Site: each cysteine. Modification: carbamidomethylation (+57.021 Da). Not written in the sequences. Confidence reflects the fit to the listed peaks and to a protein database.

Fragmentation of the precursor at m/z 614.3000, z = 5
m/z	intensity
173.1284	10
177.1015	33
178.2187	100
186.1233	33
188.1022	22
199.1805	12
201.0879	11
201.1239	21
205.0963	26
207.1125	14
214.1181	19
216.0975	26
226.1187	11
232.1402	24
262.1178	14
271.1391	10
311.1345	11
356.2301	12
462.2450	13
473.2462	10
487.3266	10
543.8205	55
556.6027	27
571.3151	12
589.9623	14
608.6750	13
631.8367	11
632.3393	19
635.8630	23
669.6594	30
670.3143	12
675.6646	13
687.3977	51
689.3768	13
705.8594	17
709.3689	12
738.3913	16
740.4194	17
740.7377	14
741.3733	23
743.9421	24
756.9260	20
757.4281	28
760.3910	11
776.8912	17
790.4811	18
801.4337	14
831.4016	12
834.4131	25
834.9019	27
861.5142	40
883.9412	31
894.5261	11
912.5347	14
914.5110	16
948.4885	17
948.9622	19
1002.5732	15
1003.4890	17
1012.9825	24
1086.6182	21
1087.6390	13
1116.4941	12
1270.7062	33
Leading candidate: GFGFVTYATVEEVDAAM[Oxidation]NARPHK[GG]VDGR (90%)
Modified residues: oxidation on M17 and a diglycine remnant of ubiquitin on K23 | Calculated monoisotopic mass: 3066.4618 Da | Intensity explained: 22% | Bond coverage: 10 of 26 | Measured neutral mass: 3066.464 Da | Order not shown by the fragments: G1-F2, F4-V10, N18-D25, G26-R27
Peak annotations:
173.1284	10	?
177.1015	33	a2
178.2187	100	?
186.1233	33	?
188.1022	22	?
199.1805	12	?
201.0879	11	?
201.1239	21	?
205.0963	26	b2
207.1125	14	?
214.1181	19	?
216.0975	26	?
226.1187	11	?
232.1402	24	y2
262.1178	14	b3
271.1391	10	?
311.1345	11	?
356.2301	12	?
462.2450	13	?
473.2462	10	?
487.3266	10	?
543.8205	55	?
556.6027	27	y14(3+)
571.3151	12	?
589.9623	14	?
608.6750	13	?
631.8367	11	?
632.3393	19	y10(2+)
635.8630	23	?
669.6594	30	?
670.3143	12	?
675.6646	13	y17(3+)
687.3977	51	?
689.3768	13	?
705.8594	17	y11(2+)
709.3689	12	?
738.3913	16	?
740.4194	17	?
740.7377	14	?
741.3733	23	y12(2+)
743.9421	24	?
756.9260	20	?
757.4281	28	?
760.3910	11	?
776.8912	17	y13(2+)
790.4811	18	?
801.4337	14	?
831.4016	12	?
834.4131	25	y14(2+)
834.9019	27	?
861.5142	40	?
883.9412	31	y15(2+)
894.5261	11	?
912.5347	14	?
914.5110	16	?
948.4885	17	?
948.9622	19	?
1002.5732	15	?
1003.4890	17	?
1012.9825	24	y17(2+)
1086.6182	21	?
1087.6390	13	?
1116.4941	12	?
1270.7062	33	?

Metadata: In terms of species, the sample is from Homo sapiens. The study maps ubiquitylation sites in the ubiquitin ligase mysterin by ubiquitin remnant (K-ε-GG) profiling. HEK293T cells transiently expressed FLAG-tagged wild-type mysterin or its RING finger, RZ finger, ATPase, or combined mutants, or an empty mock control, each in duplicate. HEK293T lysates trypsin-digested; K-ε-GG ubiquitin remnant peptides enriched (PTMScan kit); EASY-nLC 1200 C18 120-min gradient; Orbitrap Fusion Lumos DDA, HCD 30%. Experimental condition: strain: HEK293T; material: cells; genotype: mysterin RING finger mutant (H4014N) overexpression; extract: K-ε-GG ubiquitin remnant peptide enrichment. The protease here was trypsin. Tandem mass spectra were obtained on Orbitrap Fusion Lumos by means of HCD fragmentation.